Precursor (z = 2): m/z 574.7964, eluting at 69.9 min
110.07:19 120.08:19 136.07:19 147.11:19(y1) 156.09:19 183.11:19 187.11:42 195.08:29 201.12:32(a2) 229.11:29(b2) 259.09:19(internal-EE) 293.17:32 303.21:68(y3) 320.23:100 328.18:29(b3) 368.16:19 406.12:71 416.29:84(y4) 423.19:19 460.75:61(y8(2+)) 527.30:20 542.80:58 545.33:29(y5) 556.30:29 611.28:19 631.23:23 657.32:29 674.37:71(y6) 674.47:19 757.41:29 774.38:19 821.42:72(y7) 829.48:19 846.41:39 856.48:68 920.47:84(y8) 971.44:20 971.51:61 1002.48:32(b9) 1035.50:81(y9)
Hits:
1. LDVM(+15.99)EELGVK (prob. 99%)
Modifications: oxidation on M4
Formula: C49H85N11O18S
Precursor mass error: -1.1 ppm
Cleavages seen: 8 of 9
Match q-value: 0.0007
Measured neutral mass: 1147.578 Da

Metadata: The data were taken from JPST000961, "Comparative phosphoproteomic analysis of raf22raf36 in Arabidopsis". The sample comes from Arabidopsis thaliana. The study examines how the Raf-like kinases Raf36 and Raf22, which act downstream of SnRK2 kinases, shape abscisic acid (ABA) signalling in Arabidopsis. Phosphoproteomes of wild-type and raf22raf36-1 double mutant plants were compared to find proteins phosphorylated downstream of these kinases. enzyme=trypsin. Instrument used: TripleTOF 5600.